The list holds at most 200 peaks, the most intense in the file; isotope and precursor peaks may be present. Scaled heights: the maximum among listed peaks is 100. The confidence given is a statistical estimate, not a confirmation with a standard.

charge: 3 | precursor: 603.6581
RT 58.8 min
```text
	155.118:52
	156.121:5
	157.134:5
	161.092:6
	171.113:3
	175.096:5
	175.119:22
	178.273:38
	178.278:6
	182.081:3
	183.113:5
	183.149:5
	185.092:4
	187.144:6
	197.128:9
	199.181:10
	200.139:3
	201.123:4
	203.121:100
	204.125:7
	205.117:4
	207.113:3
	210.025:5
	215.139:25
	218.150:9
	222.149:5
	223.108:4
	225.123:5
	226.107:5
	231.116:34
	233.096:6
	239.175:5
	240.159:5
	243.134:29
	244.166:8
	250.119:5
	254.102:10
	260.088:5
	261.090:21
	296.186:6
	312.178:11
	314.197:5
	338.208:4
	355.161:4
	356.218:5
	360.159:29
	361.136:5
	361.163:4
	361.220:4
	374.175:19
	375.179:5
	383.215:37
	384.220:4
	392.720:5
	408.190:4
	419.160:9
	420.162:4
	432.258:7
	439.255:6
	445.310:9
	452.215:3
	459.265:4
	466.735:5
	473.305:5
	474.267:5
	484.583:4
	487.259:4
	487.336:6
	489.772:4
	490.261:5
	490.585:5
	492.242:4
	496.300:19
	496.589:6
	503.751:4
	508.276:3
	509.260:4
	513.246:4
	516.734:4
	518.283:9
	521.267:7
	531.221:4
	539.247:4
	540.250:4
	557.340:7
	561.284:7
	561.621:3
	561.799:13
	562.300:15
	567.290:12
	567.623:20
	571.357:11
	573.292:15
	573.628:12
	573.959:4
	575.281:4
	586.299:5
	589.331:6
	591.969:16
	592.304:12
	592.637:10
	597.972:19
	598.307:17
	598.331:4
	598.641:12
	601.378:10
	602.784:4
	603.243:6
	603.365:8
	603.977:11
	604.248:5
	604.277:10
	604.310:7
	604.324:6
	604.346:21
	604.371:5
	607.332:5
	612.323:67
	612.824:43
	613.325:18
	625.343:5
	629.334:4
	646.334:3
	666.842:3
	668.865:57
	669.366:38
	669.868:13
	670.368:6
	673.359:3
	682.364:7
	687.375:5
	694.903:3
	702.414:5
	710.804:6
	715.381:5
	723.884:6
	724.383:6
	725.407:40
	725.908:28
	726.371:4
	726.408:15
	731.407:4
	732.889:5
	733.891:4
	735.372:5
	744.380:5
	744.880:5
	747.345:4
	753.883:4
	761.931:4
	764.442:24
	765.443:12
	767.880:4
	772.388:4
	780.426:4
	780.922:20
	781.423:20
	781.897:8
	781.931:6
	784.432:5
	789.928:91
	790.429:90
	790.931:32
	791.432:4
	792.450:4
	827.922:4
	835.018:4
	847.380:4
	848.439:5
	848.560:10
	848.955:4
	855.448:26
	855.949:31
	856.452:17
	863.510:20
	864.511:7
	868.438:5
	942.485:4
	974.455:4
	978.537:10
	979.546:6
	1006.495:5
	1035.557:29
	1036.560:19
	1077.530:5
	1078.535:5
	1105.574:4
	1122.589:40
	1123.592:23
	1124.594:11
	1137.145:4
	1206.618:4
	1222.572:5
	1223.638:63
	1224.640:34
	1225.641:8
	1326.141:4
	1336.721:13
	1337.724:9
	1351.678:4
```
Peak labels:
int IT-CO	187.144
int IT-H2O	197.128
y2-H2O+	200.139
y2-NH3+	201.123
a2+	203.121
a2+ 13C	204.125
int IT	215.139
y2+	218.150
int EL-H2O	225.123
b2+	231.116
int ME-CO	233.096
int EL	243.134
int SGD	260.088
int ME	261.090
int ELI-H2O	338.208
int ELI	356.218
b3+	360.159
int TSGD	361.136
b3+ 13C	361.163
int MEL	374.175
int MEL 13C	375.179
y7++	432.258
int MELI	487.259
y4+	487.336
y8++	489.772
y9++	518.283
y10++	561.799
y10++ 13C	562.300
y5+	601.378
y11++	612.323
y11++ 13C	612.824
y11++ 13C2	613.325
y12++	668.865
y12++ 13C	669.366
y12++ 13C2	669.868
y12++ 13C3	670.368
b6+	687.375
y13++	725.407
y13++ 13C	725.908
y13++ 13C2	726.408
y6+	764.442
y6+ 13C	765.443
y14-H2O++	780.922
y14-H2O++ 13C	781.423
y14-H2O++ 13C2	781.931
y14++	789.928
y14++ 13C	790.429
y14++ 13C2	790.931
y14++ 13C3	791.432
y15++	855.448
y15++ 13C	855.949
y15++ 13C2	856.452
y7+	863.510
y7+ 13C	864.511
y8+	978.537
y8+ 13C	979.546
y9+	1035.557
y9+ 13C	1036.560
y10-NH3+	1105.574
y10+	1122.589
y10+ 13C	1123.592
y10+ 13C2	1124.594
y11-NH3+	1206.618
y11+	1223.638
y11+ 13C	1224.640
y11+ 13C2	1225.641
y12+	1336.721
y12+ 13C	1337.724
Top candidate: VMELITSGDVYNRLAK
Reliability: confident, 99%
Mods: none | Formula: C79H133N21O25S | Calculated mass: 1807.9502 Da | Explained intensity: 60% | Bonds covered: 13 of 15 | Protein match: DNA replication licensing factor MCM7 (MCM7, P38132) | Position in protein: 401-416 | Species: Saccharomyces cerevisiae | Neutral mass: 1807.952 Da | Residues whose order the peaks leave open: R13-L14, A15-K16

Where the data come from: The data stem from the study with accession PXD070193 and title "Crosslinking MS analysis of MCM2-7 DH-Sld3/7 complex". The analysed material came from Saccharomyces cerevisiae. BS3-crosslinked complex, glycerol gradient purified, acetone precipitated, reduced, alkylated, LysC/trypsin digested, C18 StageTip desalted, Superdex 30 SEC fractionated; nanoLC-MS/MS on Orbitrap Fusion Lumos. Sample details: run type: fraction series; material: purified MCM2-7 double hexamer-Sld3/Sld7 protein complex; treatment: BS3 crosslinking; dose: 5 mM BS3; extract: tryptic peptides, size exclusion enriched crosslinked peptides; fraction: SEC fraction 9. Proteins were proteolysed with trypsin. Data were collected on Orbitrap Fusion Lumos.